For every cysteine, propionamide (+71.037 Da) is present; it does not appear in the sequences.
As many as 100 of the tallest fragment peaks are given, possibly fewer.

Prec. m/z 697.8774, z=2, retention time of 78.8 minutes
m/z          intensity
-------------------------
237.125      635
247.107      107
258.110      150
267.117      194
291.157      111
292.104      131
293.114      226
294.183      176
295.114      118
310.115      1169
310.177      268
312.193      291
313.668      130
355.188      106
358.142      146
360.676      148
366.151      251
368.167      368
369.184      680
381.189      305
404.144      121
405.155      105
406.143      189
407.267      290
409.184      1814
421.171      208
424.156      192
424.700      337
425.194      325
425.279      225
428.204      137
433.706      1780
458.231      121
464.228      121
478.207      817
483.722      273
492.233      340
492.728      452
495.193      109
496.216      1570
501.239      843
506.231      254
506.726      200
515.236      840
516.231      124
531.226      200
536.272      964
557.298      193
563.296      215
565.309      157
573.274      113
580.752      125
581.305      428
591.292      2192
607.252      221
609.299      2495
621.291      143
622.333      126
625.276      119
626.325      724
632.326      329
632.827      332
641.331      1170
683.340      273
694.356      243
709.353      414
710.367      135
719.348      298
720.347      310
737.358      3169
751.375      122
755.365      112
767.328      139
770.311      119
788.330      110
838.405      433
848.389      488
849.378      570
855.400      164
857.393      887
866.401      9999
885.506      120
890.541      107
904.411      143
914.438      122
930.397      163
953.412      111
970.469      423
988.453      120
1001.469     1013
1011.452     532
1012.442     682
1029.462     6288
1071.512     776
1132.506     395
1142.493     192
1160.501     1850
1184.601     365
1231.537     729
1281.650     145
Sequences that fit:
1. IPLTICFPEYK (probable)
Modifications: only the fixed ones
Elemental formula: C67H103N13O17S
Precursor error: +6.2 ppm
Precursor neutral mass: 1393.740 Da
Order not fixed by the main ion series: P8-E9, Y10-K11
Peak labels: 310.177 is y2 | 407.267 is b4-H2O | 425.279 is b4 | 536.272 is y4 | 632.326 is y10-H2O^2 | 632.827 is y10-H2O^2+i | 641.331 is y10^2 | 683.340 is y5 | 857.393 is y6 | 970.469 is y7 | 1071.512 is y8 | 1184.601 is y9 | 1281.650 is y10

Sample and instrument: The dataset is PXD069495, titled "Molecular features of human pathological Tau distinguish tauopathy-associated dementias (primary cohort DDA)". Origin (species): Homo sapiens. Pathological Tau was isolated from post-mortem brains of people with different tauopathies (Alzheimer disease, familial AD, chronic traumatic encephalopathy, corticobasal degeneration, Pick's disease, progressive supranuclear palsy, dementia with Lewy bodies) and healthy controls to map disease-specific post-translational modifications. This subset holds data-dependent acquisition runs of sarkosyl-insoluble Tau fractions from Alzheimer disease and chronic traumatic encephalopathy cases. Sample conditions: material: cerebral cortex; clinical group: Alzheimer disease; extract: sarkosyl-insoluble fraction. Enzyme used for proteolysis: trypsin. Data were collected on timsTOF Pro.